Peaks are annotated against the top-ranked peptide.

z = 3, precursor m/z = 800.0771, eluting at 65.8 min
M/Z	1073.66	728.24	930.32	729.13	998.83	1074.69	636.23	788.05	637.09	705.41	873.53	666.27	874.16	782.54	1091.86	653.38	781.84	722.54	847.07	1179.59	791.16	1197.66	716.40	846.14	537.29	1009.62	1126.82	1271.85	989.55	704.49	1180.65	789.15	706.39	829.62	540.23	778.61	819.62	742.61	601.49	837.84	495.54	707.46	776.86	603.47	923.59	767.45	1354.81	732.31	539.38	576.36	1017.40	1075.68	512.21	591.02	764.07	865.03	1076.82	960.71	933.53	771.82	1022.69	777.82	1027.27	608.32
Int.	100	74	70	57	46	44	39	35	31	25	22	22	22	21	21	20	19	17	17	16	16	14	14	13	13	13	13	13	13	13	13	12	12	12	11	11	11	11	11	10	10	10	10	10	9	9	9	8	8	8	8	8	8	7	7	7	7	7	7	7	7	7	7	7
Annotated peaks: {"603.47": "y5", "716.40": "y6", "829.62": "y7", "1073.66": "y9", "601.49": "y10 2+", "873.53": "y15 2+", "930.32": "y16 2+", "998.83": "y17 2+", "666.27": "y17 3+", "1091.86": "y18 2+", "728.24": "y18 3+", "540.23": "b4", "653.38": "b5", "767.45": "b6", "1009.62": "b8", "1197.66": "b10", "1126.82": "b19 2+", "1179.59": "b10-H2O", "512.21": "a4", "1074.69": "y9 iso1", "1180.65": "b10-H2O iso1"}
Likeliest peptide: SEWHINNQSTKPFLIQQAEK (confident)
Modified residues: none | Elemental formula: C107H164N30O33 | Error: +0.7 ppm | Explained intensity: 49% | Bond coverage: 12 of 19 | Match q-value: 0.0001 | Species: Staphylococcus aureus | Neutral mass: 2397.209 Da | Stretches of unproven order: S1-E2, N7-Q8, S9-T10, P12-F13, Q16-E19

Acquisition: organism=Staphylococcus aureus subsp. aureus str. Newman. The sample: strain: Newman; material: cells; medium: chemically defined medium without methionine; treatment: methionine addition after methionine deprivation; dose: 10 mM methionine; time: 240 min after methionine addition; method: Orbitrap Elite, label-free. The protease used was trypsin. The peptide ions were fragmented by CID. Fragment masses are of low resolution, good to about 0.5 m/z.